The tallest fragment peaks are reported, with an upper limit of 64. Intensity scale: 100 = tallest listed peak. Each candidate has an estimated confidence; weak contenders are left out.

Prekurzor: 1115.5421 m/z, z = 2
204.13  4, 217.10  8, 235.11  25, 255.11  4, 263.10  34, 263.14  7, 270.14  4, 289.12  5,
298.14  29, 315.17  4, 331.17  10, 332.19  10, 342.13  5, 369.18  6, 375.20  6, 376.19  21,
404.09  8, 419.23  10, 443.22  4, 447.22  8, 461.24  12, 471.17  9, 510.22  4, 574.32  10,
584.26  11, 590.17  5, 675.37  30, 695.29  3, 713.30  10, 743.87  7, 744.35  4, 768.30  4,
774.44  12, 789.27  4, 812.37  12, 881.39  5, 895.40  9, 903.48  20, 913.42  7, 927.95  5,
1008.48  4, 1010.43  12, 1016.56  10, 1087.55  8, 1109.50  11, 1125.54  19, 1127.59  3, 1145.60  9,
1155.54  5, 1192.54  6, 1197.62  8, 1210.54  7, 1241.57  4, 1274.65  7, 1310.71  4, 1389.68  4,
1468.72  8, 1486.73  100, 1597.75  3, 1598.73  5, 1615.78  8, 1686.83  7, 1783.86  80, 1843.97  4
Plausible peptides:
#1 N[+0.9840]FLAPAEPDEEIEVTIEQGK: 98%
Modifications: deamidation on N1
Calculated mass: 2229.0689 Da
Intensity explained: 72%
Organism: Saccharomyces cerevisiae
Precursor neutral mass: 2229.070 Da
Order not fixed by the main ion series: N1-F2, P5-A6, G19-K20
Assigned peaks:
204.13  4 y2, 217.10  8 unassigned, 235.11  25 a2, 255.11  4 unassigned, 263.10  34 b2, 263.14  7 unassigned, 270.14  4 unassigned, 289.12  5 unassigned,
298.14  29 int. PAE, 315.17  4 y3-NH3, 331.17  10 unassigned, 332.19  10 y3, 342.13  5 int. EPD, 369.18  6 int. APAE, 375.20  6 unassigned, 376.19  21 b3,
404.09  8 unassigned, 419.23  10 a4, 443.22  4 y4-H2O, 447.22  8 b4, 461.24  12 y4, 471.17  9 int. EPDE, 510.22  4 int. PAEPD, 574.32  10 y5,
584.26  11 int. PDEEI, 590.17  5 unassigned, 675.37  30 y6, 695.29  3 unassigned, 713.30  10 int. PDEEIE, 743.87  7 y13++, 744.35  4 b7, 768.30  4 unassigned,
774.44  12 y7, 789.27  4 unassigned, 812.37  12 unassigned, 881.39  5 unassigned, 895.40  9 unassigned, 903.48  20 y8, 913.42  7 unassigned, 927.95  5 y17++,
1008.48  4 unassigned, 1010.43  12 unassigned, 1016.56  10 y9, 1087.55  8 unassigned, 1109.50  11 unassigned, 1125.54  19 unassigned, 1127.59  3 y10-H2O, 1145.60  9 y10,
1155.54  5 unassigned, 1192.54  6 unassigned, 1197.62  8 unassigned, 1210.54  7 unassigned, 1241.57  4 unassigned, 1274.65  7 y11, 1310.71  4 unassigned, 1389.68  4 y12,
1468.72  8 y13-H2O, 1486.73  100 y13, 1597.75  3 y14-H2O, 1598.73  5 unassigned, 1615.78  8 y14, 1686.83  7 unassigned, 1783.86  80 y16, 1843.97  4 unassigned

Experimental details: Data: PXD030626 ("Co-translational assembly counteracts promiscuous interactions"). Organism: Saccharomyces cerevisiae. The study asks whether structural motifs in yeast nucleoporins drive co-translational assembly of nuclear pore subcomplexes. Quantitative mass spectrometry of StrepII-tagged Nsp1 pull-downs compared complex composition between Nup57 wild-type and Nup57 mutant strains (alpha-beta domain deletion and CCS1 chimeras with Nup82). Strep-Tactin affinity pull-down eluates reduced (TCEP), alkylated (IAA), S-trap tryptic digestion, OASIS desalting; nano-LC C18 (50 cm) 90 min gradient, data-dependent HCD on Orbitrap Fusion Lumos. Sample conditions: material: affinity pull-down eluate. Digest: trypsin. What were the spectra measured on? Orbitrap Fusion Lumos. Charge deconvolution was applied to those fragments whose charge was readable.